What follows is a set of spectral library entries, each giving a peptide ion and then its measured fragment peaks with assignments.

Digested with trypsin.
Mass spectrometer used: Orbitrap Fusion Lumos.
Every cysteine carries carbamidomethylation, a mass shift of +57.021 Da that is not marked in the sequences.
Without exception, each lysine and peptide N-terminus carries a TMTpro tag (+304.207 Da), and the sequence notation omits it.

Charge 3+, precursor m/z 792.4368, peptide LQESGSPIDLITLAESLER
<peaks>
175.1185   10.9 = y1
183.1487   13.2 = int PI-CO
187.1436   3.1 = int IT-CO
201.1231   2.9 = int SL
211.1437   4.5 = int PI
214.0818   2.6
215.1388   3.2 = int IT
226.8247   23.8
229.1179   5.2 = int ID
269.1243   2.4
288.1191   2.2 = int AES
304.1612   6.2 = y2
310.2128   2.9
326.1704   81.5 = int PID
338.2047   4.2
372.7159   6.8
381.7209   5.0
383.1912   2.4
401.2270   8.4
411.2598   5.5
413.2034   7.3 = int SPID
417.2431   5.6 = y3
418.2988   17.1 = b1
439.2548   12.6 = int PIDL
444.7416   11.3
453.7454   5.9
493.2683   5.4
493.7665   5.6
502.2747   2.4
504.2765   24.3 = y4
546.3564   19.2 = b2
549.8085   4.3
557.2552   2.6
558.8140   2.1
607.3223   18.5
616.3251   5.4
633.3188   21.6 = y5
663.8649   3.3
672.8698   4.6
673.3717   4.8
675.3989   25.2 = b3
704.3562   52.9 = y6
745.4147   2.7
762.4323   17.0 = b4
779.9348   2.8
801.4400   4.1 = b5-H2O
817.4393   34.2 = y7
819.4521   26.7 = b5
874.4618   3.7
878.4913   11.9 = a6
888.4739   32.4 = b6-H2O
900.4801   2.9 = y8-H2O
905.4843   3.3
906.4843   100.0 = b6
918.4871   84.9 = y8
1031.5703   31.8 = y9
1116.6228   9.3 = b8
1144.6521   9.1 = y10
1231.6469   22.8 = b9
1259.6818   18.8 = y11
1344.7310   5.9 = b10
1372.7609   3.5 = y12
1469.8083   5.7 = y13
1470.8184   6.2 = y13 iso1
</peaks>
Confidence: 99%